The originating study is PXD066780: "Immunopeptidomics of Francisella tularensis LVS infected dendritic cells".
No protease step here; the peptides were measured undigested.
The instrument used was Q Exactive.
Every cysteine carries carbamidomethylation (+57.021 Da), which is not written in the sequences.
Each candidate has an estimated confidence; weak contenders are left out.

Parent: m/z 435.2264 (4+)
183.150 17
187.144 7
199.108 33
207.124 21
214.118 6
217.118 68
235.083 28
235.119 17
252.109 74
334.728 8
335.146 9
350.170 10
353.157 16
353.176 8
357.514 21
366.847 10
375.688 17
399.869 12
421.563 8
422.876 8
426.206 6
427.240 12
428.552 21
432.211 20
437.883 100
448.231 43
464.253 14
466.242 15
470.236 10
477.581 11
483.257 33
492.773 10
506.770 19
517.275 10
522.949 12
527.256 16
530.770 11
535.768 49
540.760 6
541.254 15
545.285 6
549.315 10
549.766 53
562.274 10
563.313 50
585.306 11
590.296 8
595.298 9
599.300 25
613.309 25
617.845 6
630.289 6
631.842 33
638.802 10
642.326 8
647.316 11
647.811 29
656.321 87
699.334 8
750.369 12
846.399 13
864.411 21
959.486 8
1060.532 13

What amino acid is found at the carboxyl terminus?
Threonine, i.e. T.

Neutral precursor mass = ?
First m/z − 1.00728, then × 4: 1736.876 Da.

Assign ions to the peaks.
199.108 (y2-H2O), 207.124 (internal-PH-CO), 214.118 (internal-VN), 217.118 (y2), 235.083 (b2-NH3), 235.119 (internal-PH), 252.109 (b2), 335.146 (b3-H2O), 353.157 (b3), 366.847 (b9 3+), 375.688 (b6 2+), 399.869 (b10 3+), 437.883 (b11 3+), 448.231 (b4-H2O), 466.242 (b4), 470.236 (b12 3+), 540.760 (b9-H2O 2+), 541.254 (b9-NH3 2+), 545.285 (internal-PHVNP), 549.766 (b9 2+), 590.296 (b10-H2O 2+), 595.298 (b5-H2O), 599.300 (b10 2+), 613.309 (b5), 647.316 (b11-H2O 2+), 647.811 (b11-NH3 2+), 656.321 (b11 2+), 750.369 (b6), 846.399 (b7-H2O), 864.411 (b7)

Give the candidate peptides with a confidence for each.
NHTLFHNPHVNPLPT [98%]

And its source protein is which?
Cytochrome c oxidase subunit 6A1, mitochondrial (Cox6a1, P43024, Mus musculus), residues 92 to 106; it is shared, with other genes numbering 1.

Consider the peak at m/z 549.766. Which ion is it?
The ion at m/z 549.766 is b9 2+, corresponding to the first 9 residues (NHTLFHNPH), charge 2+.